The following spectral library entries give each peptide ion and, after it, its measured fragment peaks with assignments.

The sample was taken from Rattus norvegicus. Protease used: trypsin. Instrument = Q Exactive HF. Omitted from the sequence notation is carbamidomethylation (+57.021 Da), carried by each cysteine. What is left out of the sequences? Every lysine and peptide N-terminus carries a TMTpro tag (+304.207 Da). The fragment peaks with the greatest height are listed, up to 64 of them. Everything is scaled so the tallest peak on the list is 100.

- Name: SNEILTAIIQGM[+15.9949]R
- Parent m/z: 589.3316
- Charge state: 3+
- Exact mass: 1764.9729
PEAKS
(1079.629 5)
(1033.584 4) <b(7)>
(1020.471 3)
(1018.571 5) <y(9)>
(1016.461 2)
(1015.573 5) <b(7)-18>
(987.580 5)
(967.548 10)
(966.545 6)
(962.548 7) <b(6)>
(954.573 16) <y(9)-64>
(944.537 12) <b(6)-18>
(936.562 3)
(905.487 11) <y(8)>
(861.500 12) <b(5)>
(843.467 3)
(841.489 30) <y(8)-64>
(804.957 2)
(804.438 9) <y(7)>
(802.951 2)
(773.493 5)
(748.416 58) <b(4)>
(747.414 3)
(740.442 20) <y(7)-64>
(733.403 12) <y(6)>
(720.421 8) <a(4)>
(696.358 3)
(674.424 4)
(669.404 21) <y(6)-64>
(635.404 7)
(635.332 100) <b(3)>
(634.329 5)
(620.319 19) <y(5)>
(607.337 10) <a(3)>
(576.355 2)
(561.412 3)
(556.320 22) <y(5)-64>
(532.344 3)
(507.235 11) <y(4)>
(506.289 13) <b(2)>
(476.323 6)
(475.320 3)
(451.320 10)
(443.236 11) <y(4)-64>
(440.283 3)
(418.299 3)
(392.246 4) <b(1)>
(379.176 7) <y(3)>
(323.225 5)
(315.178 5) <y(3)-64>
(305.214 5) <tag ion>
(286.176 3) <int LTA>
(230.170 3)
(211.144 4)
(199.180 3)
(197.128 7)
(183.149 10)
(175.119 8) <y(1)>
(173.092 3) <int TA>
(159.092 3)
(145.097 2) <int TA-28>
(136.076 5)
(120.081 10)
(110.071 5)
END
Match probability: 0.99

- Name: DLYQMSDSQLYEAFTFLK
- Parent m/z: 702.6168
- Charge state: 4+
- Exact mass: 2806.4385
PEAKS
(2104.187 8)
(1485.721 21) <b(10)>
(1372.637 10) <b(9)>
(1354.626 9) <b(9)-18>
(1244.578 12) <b(8)>
(1226.564 6) <b(8)-18>
(1199.561 8)
(1159.667 4) <y(7)>
(1157.547 11) <b(7)>
(1112.528 8)
(1042.517 6) <b(6)>
(1030.627 7) <y(6)>
(974.598 5)
(965.458 6)
(959.589 10) <y(5)>
(955.487 26) <b(5)>
(921.517 11)
(849.464 4)
(836.418 8)
(835.415 4)
(824.447 81) <b(4)>
(823.446 5)
(812.520 22) <y(4)>
(796.452 6) <a(4)>
(792.495 21)
(752.426 8)
(735.470 4)
(734.364 10)
(713.414 5)
(711.472 27) <y(3)>
(696.389 59) <b(3)>
(678.450 11)
(668.393 6) <a(3)>
(598.389 4)
(565.365 17)
(564.404 60) <y(2)>
(533.325 67) <b(2)>
(532.322 4)
(451.320 100) <y(1)>
(450.317 5)
(446.233 6)
(420.241 17) <b(1)>
(418.298 9)
(388.288 5)
(387.218 9)
(386.214 9)
(366.267 9)
(364.150 6) <int YEA>
(348.698 6)
(348.257 54)
(305.214 8) <tag ion>
(293.113 8) <int YE>
(249.123 6) <int FT>
(233.180 4)
(233.165 6)
(231.113 5) <int FT-18>
(230.170 6)
(221.128 9) <int FT-28>
(216.098 7) <int SQ>
(203.066 5) <int SD>
(175.119 5)
(159.092 6)
(136.076 70) <imm. Y>
(120.081 78) <imm. F>
END
Match probability: 0.99

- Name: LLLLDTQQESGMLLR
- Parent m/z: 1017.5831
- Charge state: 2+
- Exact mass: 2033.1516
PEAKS
(2756.554 3)
(2639.463 3)
(2471.383 3)
(2400.337 3)
(2287.251 7)
(2127.118 3)
(2034.170 100) <prec>
(2017.157 8)
(1970.153 39)
(1897.105 5)
(1877.046 46)
(1874.036 31)
(1861.034 3)
(1814.028 11)
(1810.012 9)
(1616.867 16) <y(14)>
(1615.799 9)
(1583.913 3)
(1503.783 13) <y(13)>
(1397.815 3)
(1390.700 13) <y(12)>
(1282.786 6)
(1277.615 11) <y(11)>
(1162.589 26) <y(10)>
(1061.551 3) <y(9)>
(1021.620 4)
(933.485 3) <y(8)>
(888.528 4)
(872.578 9) <b(5)>
(789.459 3)
(757.552 5) <b(4)>
(701.358 5)
(676.381 6) <y(6)>
(644.467 11) <b(3)>
(633.367 3)
(604.306 3)
(564.404 3)
(531.383 13) <b(2)>
(489.335 4)
(489.278 12)
(451.320 11)
(420.241 10)
(418.299 18) <b(1)>
(404.283 4)
(390.304 6) <a(1)>
(386.215 19)
(376.252 6)
(348.257 6)
(323.225 6)
(313.152 3)
(305.215 12) <tag ion>
(263.139 18)
(233.180 5)
(232.177 3)
(230.170 9)
(230.114 3)
(212.103 4)
(204.087 6)
(175.119 13) <y(1)>
(166.086 3)
(138.055 8)
(136.076 8)
(120.081 8)
(110.071 5)
END
Match probability: 0.99

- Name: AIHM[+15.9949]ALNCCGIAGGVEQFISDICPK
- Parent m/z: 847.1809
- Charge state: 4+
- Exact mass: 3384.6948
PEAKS
(2250.079 15) <b(18)>
(2186.080 4) <b(18)-64>
(2103.010 18) <b(17)>
(2039.013 5) <b(17)-64>
(1991.978 6)
(1974.950 24) <b(16)>
(1910.953 6) <b(16)-64>
(1845.908 24) <b(15)>
(1817.913 9) <a(15)>
(1781.910 5) <b(15)-64>
(1746.840 67) <b(14)>
(1729.816 3) <b(14)-17>
(1718.846 6) <a(14)>
(1694.052 14)
(1689.818 23) <b(13)>
(1682.842 9) <b(14)-64>
(1632.797 56) <b(12)>
(1625.821 4) <b(13)-64>
(1615.774 3) <b(12)-17>
(1568.800 11) <b(12)-64>
(1561.760 73) <b(11)>
(1544.737 4) <b(11)-17>
(1533.766 36) <a(11)>
(1497.763 13) <b(11)-64>
(1469.767 8)
(1448.676 68) <b(10)>
(1431.654 4) <b(10)-17>
(1391.656 12) <b(9)>
(1384.678 12) <b(10)-64>
(1363.660 5) <a(9)>
(1357.668 15)
(1332.749 4)
(1300.647 6)
(1231.624 11) <b(8)>
(1136.631 3) <y(7)>
(1071.595 13) <b(7)>
(1023.546 15) <y(6)>
(957.551 12) <b(6)>
(936.514 6) <y(5)>
(893.554 4) <b(6)-64>
(844.467 12) <b(5)>
(821.488 8) <y(4)>
(773.430 9) <b(4)>
(708.403 53) <y(3)>
(691.377 4) <y(3)-17>
(690.393 5) <y(3)-18>
(626.395 10) <b(3)>
(548.373 100) <y(2)>
(547.370 3)
(542.257 3)
(489.336 7) <b(2)>
(451.320 25) <y(1)>
(414.198 3) <int GVEQ>
(388.289 5)
(376.251 4) <b(1)>
(343.161 3) <int GGVE>
(316.150 4) <int ISD>
(305.214 4) <tag ion>
(258.108 6) <int EQ>
(240.098 7) <int EQ-18>
(233.165 5)
(230.170 3)
(201.123 3) <int IS>
(120.081 29) <imm. F>
END
Match probability: 0.99